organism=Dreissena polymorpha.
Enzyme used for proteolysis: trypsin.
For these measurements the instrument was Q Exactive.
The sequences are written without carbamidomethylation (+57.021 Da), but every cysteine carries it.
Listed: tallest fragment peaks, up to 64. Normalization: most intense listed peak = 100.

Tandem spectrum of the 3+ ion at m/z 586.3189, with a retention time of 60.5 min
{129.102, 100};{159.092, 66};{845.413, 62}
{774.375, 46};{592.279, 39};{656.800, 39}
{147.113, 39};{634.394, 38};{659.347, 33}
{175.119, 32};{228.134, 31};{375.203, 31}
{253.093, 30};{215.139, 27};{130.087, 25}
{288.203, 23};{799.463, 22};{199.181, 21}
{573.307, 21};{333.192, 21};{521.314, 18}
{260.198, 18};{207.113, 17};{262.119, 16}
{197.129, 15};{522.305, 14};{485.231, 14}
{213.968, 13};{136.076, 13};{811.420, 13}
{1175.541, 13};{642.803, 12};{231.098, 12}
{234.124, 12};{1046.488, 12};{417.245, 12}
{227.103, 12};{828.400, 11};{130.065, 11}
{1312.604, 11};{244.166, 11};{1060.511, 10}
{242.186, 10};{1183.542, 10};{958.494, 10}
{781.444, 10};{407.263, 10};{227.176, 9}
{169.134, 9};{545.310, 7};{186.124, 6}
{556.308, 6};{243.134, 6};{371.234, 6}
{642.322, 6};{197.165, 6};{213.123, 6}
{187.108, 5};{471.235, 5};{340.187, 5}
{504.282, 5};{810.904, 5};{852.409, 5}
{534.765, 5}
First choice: IKDVITEIADNQEIR (prob. 0.99)
Mods: none
Chemical formula: C75H129N21O27
Protein: NTR domain-containing protein (DPMN_172131, A0A9D4E2J1)
Residues: 1394-1408
Residues whose order the peaks leave open: I1-K2, D3-E7
Fragment matches: 845.413 [y7] | 774.375 [y6] | 659.347 [y5] | 175.119 [y1] | 288.203 [y2] | 799.463 [b7] | 417.245 [y3] | 242.186 [b2] | 958.494 [y8] | 781.444 [b7-H2O] | 545.310 [y4] | 642.322 [y5-NH3] | 471.235 [y8-NH3(2+)] | 340.187 [b3-NH3]